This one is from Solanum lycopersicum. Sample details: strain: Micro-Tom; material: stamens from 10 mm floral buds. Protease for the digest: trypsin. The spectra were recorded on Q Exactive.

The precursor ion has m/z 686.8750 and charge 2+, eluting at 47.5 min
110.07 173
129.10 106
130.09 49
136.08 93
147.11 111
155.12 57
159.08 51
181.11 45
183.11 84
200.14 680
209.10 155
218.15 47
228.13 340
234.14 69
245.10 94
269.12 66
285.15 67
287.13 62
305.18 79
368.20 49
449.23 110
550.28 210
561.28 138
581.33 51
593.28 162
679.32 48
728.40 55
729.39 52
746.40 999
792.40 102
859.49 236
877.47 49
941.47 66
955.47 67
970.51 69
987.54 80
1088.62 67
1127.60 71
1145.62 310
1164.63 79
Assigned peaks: y1 +K at 147.11, y2 +S at 234.14, y4 +SQ at 449.23, y5 +T at 550.28, y7 +PV at 746.40, y8 +L at 859.49, y9 +Q at 987.54, y11 +GT at 1145.62, b2 +NL at 228.13, b3 +G at 285.15, y1-H2O at 129.10, y1-NH3 at 130.09, y7-H2O at 728.40, y9-NH3 at 970.51, y11-H2O at 1127.60, b4-H2O at 368.20, a2 at 200.14, internal GT at 159.08, internal GTQ-H2O at 269.12, internal GTQ at 287.13
Candidate: NLGTQLPVTSQSK, 0.99
Modified residues: none; Calculated monoisotopic mass: 1371.7358 Da; Precursor error: -0.3 ppm; Source protein: Band 7 domain-containing protein (LOC101254460, A0A3Q7FMF5); Protein's organism: Solanum lycopersicum; Residues whose order the peaks leave open: N1-L2, P7-V8, S10-Q11